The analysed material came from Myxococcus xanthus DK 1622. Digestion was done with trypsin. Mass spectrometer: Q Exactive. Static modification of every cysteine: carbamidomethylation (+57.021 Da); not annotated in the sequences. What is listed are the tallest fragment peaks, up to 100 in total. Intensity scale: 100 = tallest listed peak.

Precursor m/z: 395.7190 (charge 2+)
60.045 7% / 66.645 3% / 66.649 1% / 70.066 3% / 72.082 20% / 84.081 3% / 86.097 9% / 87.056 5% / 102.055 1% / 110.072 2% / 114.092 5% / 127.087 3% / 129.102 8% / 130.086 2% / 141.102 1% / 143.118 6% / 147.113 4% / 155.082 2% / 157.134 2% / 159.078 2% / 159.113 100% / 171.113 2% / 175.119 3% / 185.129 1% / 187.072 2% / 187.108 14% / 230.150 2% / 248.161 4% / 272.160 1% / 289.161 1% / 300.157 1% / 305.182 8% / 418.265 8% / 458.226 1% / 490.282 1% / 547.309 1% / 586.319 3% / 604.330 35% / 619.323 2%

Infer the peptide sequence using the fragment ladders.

Converting the precursor at m/z 395.7190 (2+) to neutral mass gives 789.423 Da.

y ions read from the C-terminal end; the starting point is water plus a proton (19.018):
y1 147.113: +128.095 = K
y2 248.161: +101.048 = T
y3 305.182: +57.021 = G
y4 418.265: +113.083 = L/I
y5 547.309: +129.044 = E
y6 604.330: +57.021 = G
Subtract the last y ion from the whole peptide (MH+): 186.10 = tentatively S + V, order unknown

These singly charged ions give only part of the sequence: [186.10]GELGTK. Any L could be I.

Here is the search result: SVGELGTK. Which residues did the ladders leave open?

186.10: SV, 186.100 by calculation
The peptide's calculated mass is 789.423 Da.

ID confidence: very high, 99%
Fragment matches:
159.113,a2
604.330,y6
72.082,immonium V
187.108,b2
86.097,immonium L/I
305.182,y3
418.265,y4
129.102,y1-H2O
60.045,a1
143.118,int LG-CO
147.113,y1
248.161,y2
586.319,y6-H2O
84.081,immonium K-NH3
171.113,int LG
187.072,int GE
159.078,int GT
130.086,y1-NH3
230.150,y2-H2O
300.157,int GEL
272.160,int LGT
547.309,y5
102.055,immonium E